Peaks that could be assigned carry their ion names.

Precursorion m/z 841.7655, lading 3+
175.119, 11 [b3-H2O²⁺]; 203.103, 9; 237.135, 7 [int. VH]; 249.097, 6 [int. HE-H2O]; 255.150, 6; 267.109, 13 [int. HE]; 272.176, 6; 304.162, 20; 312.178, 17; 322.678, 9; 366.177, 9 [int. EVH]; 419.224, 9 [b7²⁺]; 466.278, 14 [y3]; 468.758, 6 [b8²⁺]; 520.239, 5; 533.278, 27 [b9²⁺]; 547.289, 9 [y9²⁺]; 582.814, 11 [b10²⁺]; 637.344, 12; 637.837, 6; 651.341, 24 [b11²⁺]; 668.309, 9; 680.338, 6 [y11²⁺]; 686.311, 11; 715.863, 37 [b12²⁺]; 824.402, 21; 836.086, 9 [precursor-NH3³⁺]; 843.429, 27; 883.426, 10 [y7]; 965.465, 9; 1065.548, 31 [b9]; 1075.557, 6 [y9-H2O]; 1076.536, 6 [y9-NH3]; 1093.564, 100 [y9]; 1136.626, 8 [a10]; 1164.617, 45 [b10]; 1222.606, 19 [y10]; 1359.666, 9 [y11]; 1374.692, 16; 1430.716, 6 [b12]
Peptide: RLPHGEFVEVHEPLSQSDRYK
Est. probability: 90%
Competing matches: none
PTMs: none
Monoisotopic mass: 2522.2666 Da
Precursor error: +3.2 ppm
Matched intensity: 71%
Bonds covered: 8 of 20
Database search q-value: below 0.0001

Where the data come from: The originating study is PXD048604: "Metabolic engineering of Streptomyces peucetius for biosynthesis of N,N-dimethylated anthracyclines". Species: Streptomyces peucetius subsp. caesius. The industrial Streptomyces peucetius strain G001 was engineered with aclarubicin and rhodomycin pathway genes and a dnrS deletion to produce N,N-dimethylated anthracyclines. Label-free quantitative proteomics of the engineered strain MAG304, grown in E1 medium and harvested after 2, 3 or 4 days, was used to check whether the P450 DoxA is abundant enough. The enzyme used for digestion was trypsin. Spectra were acquired by HCD fragmentation; the instrument was Q Exactive HF.